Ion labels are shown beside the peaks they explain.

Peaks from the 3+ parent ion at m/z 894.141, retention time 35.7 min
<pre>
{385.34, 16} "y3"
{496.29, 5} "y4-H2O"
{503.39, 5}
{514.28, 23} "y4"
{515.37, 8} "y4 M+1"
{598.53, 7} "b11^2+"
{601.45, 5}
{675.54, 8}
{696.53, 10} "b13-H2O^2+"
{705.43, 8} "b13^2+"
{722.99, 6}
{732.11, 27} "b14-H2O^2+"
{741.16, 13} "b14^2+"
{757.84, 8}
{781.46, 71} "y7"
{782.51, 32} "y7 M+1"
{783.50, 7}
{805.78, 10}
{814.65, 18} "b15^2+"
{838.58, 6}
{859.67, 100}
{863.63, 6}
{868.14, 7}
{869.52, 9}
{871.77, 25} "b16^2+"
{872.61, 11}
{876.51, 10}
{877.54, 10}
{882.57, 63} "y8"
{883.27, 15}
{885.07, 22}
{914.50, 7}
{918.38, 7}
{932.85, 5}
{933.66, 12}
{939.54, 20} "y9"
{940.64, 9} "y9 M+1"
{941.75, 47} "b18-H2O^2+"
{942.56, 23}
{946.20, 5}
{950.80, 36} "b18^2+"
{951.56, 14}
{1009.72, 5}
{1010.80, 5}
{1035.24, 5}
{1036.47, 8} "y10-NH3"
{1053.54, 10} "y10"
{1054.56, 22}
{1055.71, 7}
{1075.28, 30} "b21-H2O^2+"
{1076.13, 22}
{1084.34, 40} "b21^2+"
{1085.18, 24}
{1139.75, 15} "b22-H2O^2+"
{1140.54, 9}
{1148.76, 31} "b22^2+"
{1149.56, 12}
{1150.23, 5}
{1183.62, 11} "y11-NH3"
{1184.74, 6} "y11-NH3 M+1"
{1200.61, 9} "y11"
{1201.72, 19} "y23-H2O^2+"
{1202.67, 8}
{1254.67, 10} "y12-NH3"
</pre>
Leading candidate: IFVH(cam)SGPTIADLTAFNGTPAVEPIR (0.20); else (cam)-IFVHSGPTIADLTAFNGTPAVEPIR (0.10)
Precursor neutral mass: 2679.401 Da

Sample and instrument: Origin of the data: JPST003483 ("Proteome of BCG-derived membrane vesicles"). Organism of origin: Mycobacterium tuberculosis variant bovis BCG. The sample: strain: BCG; material: membrane vesicles; extract: SDS-PAGE in-gel tryptic digest. Protease for the digest: trypsin. Note that the instrument was LTQ Orbitrap Velos Pro. Low-resolution MS/MS; allow 0.5 m/z on fragment masses.